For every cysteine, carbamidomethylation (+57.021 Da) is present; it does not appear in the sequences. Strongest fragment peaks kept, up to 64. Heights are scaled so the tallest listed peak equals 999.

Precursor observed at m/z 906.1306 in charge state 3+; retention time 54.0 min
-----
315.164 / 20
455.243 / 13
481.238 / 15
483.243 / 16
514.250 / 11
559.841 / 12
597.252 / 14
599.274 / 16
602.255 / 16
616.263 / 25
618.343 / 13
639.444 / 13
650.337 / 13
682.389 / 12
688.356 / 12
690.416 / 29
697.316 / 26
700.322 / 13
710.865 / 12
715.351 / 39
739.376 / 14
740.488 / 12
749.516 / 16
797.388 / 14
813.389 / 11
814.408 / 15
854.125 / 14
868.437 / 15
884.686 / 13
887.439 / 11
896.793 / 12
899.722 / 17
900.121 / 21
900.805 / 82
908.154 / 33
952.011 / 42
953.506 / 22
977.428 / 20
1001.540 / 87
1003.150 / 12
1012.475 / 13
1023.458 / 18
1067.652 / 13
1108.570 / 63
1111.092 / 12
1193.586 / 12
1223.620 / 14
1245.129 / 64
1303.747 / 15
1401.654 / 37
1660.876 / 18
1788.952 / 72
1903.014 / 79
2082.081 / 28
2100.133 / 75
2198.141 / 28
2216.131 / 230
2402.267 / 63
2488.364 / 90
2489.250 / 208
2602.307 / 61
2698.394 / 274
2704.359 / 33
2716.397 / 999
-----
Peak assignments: 315.164 -> b(3); 483.243 -> b(4)-H2O; 616.263 -> b(5); 690.416 -> y(6); 715.351 -> b(6); 797.388 -> b(7)-NH3; 814.408 -> b(7); 868.437 -> y(23)+++; 900.121 -> prec-H2O+++; 952.011 -> y(17)++; 1001.540 -> y(18)++; 1108.570 -> y(20)++; 1223.620 -> b(11)-H2O; 1245.129 -> y(22)++; 1788.952 -> y(16); 1903.014 -> y(17); 2198.141 -> y(20)-H2O; 2216.131 -> y(20); 2402.267 -> y(21); 2489.250 -> y(22); 2716.397 -> prec
Candidate: INSWDVVNEALNEDGTLRPSVFLK
P(correct): 90%
PTMs: none
Elemental formula: C121H190N32O39
Theoretical neutral mass: 2715.3868 Da
Precursor mass error: -6.2 ppm
Intensity explained: 64%
Order not shown by the fragments: E9-R18, P19-K24

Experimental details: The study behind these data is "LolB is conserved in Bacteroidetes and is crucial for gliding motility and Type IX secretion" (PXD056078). Sample from Flavobacterium johnsoniae. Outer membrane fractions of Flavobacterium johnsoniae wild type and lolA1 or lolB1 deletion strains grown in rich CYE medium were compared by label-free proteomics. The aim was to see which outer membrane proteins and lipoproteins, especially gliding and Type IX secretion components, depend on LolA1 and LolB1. Membranes pelleted by ultracentrifugation, inner membrane solubilized with N-lauroylsarcosine; FASP trypsin digestion; nanoElute2 60 min gradient, C18 25 cm column; timsTOF Pro PASEF; PEAKS label-free quantification. Proteolysis: trypsin. Mass spectrometer: timsTOF Pro.